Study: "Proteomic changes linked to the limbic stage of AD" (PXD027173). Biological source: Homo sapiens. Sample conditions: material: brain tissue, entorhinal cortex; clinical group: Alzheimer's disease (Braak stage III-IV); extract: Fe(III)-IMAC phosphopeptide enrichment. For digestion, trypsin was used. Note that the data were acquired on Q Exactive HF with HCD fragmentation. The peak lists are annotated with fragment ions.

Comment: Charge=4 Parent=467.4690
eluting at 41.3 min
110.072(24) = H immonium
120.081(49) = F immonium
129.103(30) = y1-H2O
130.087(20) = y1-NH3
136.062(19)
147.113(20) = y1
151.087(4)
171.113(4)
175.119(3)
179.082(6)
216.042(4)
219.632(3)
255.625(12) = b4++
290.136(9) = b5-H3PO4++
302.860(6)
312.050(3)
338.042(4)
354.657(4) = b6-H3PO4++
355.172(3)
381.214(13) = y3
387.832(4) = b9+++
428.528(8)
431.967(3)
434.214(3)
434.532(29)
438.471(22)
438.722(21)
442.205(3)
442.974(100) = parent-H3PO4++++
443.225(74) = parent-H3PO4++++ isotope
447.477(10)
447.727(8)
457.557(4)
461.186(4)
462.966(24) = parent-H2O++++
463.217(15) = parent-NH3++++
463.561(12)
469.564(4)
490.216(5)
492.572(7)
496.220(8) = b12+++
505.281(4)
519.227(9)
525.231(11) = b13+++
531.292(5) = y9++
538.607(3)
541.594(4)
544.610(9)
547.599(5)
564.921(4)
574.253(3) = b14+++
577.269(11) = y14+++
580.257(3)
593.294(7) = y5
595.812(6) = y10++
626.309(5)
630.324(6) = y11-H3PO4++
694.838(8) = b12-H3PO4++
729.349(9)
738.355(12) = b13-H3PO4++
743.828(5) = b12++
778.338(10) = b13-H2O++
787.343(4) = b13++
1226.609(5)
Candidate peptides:
1. HTRDS[Phospho]EAQRLPDSFK (confidence 0.98)
Modified residues: phosphorylation on S5; Formula: C75H120N25O29P; Calculated monoisotopic mass: 1865.8421 Da; Error: +2.5 ppm; Matched intensity: 65%; Bond coverage: 9 of 14; Protein match: Stomatin (STOM, P27105); Order not shown by the fragments: T2-D4, A7-R9, P11-D12